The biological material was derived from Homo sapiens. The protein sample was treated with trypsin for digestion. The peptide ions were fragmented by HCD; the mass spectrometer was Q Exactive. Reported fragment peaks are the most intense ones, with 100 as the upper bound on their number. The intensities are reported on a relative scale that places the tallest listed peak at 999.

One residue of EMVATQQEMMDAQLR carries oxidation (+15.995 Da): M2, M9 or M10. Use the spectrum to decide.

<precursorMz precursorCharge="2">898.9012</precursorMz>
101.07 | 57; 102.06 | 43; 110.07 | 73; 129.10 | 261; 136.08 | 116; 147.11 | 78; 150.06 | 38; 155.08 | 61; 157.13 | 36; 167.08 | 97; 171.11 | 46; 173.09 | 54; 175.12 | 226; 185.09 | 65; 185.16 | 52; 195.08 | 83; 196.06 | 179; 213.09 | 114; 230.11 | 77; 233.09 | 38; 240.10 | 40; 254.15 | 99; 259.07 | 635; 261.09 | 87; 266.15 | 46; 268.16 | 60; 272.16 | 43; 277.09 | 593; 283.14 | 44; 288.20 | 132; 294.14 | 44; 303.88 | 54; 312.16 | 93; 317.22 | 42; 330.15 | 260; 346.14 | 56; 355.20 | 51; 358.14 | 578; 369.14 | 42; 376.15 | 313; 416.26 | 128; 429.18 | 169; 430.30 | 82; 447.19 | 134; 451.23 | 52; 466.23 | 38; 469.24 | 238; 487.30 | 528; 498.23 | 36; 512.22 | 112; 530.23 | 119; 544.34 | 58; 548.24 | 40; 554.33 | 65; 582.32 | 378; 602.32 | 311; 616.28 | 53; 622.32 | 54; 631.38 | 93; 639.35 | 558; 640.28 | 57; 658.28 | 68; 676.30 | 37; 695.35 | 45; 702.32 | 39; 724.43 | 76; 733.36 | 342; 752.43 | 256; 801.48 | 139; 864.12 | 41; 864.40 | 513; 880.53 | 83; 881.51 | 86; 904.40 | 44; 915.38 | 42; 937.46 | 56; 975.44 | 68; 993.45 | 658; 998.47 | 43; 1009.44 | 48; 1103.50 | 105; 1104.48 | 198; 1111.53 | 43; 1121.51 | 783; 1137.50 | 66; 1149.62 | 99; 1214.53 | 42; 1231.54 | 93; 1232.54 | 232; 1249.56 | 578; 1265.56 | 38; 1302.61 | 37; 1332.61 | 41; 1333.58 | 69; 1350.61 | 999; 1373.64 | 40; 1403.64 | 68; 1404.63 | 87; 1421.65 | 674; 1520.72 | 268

The modification sits at M2, so the peptide is EM[+15.9949]VATQQEMMDAQLR. Modification at M2 explains y9 at 1121.51, y11 at 1350.61 and y12 at 1421.65; modification at M9 does not. The ion evidence from y9 at 1121.51, y11 at 1350.61 and y12 at 1421.65 matches a modified M2 and not a modification on M10.

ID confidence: near certain
Fragment annotation: 175.12 -> y1, 288.20 -> y2, 416.26 -> y3, 487.30 -> y4, 602.32 -> y5, 733.36 -> y6, 864.40 -> y7, 993.45 -> y8, 1121.51 -> y9, 1249.56 -> y10, 1350.61 -> y11, 1421.65 -> y12, 1520.72 -> y13, 277.09 -> b2, 376.15 -> b3, 447.19 -> b4, 548.24 -> b5, 975.44 -> y8-H2O, 1103.50 -> y9-H2O, 1104.48 -> y9-NH3, 1232.54 -> y10-NH3, 616.28 -> y10-H2O++, 1332.61 -> y11-H2O, 1333.58 -> y11-NH3, 1403.64 -> y12-H2O, 1404.63 -> y12-NH3, 702.32 -> y12-H2O++, 213.09 -> b2-CH4SO, 259.07 -> b2-H2O, 312.16 -> b3-CH4SO, 358.14 -> b3-H2O, 429.18 -> b4-H2O, 530.23 -> b5-H2O, 658.28 -> b6-H2O, 915.38 -> b8-H2O, 102.06 -> a1, 155.08 -> internal-AT-H2O, 171.11 -> internal-VA, 173.09 -> internal-AT, 230.11 -> internal-TQ, 233.09 -> internal-EM-CO, 254.15 -> internal-VAT-H2O, 261.09 -> internal-EM, 272.16 -> internal-VAT, 101.07 -> Imm-Q